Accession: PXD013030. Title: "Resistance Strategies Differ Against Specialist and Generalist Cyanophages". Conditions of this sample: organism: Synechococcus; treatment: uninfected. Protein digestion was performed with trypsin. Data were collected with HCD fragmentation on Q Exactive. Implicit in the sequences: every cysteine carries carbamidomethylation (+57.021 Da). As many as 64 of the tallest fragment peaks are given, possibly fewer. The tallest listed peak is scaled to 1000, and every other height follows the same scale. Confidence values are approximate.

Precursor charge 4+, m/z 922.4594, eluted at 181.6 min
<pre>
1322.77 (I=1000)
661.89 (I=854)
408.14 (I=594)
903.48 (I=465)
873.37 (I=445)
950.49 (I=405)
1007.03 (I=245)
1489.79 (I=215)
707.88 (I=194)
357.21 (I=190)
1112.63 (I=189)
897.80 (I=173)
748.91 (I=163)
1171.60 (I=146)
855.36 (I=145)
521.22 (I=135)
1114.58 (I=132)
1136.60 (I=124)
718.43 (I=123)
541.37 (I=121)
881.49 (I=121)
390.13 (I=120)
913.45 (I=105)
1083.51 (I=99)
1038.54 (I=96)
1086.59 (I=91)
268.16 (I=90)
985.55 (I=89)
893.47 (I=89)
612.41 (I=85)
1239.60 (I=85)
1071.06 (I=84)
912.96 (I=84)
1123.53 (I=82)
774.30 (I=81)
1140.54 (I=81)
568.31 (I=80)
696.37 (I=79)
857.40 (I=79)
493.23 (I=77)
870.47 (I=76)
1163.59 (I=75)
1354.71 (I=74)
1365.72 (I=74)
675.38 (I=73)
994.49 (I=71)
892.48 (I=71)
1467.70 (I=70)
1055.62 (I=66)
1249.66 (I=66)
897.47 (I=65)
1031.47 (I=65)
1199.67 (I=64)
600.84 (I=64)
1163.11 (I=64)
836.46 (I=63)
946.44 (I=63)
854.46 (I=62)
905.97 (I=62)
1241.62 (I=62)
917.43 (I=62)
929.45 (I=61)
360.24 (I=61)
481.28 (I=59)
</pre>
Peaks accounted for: -
Top candidate: no reliable match
Neutral mass: 3685.808 Da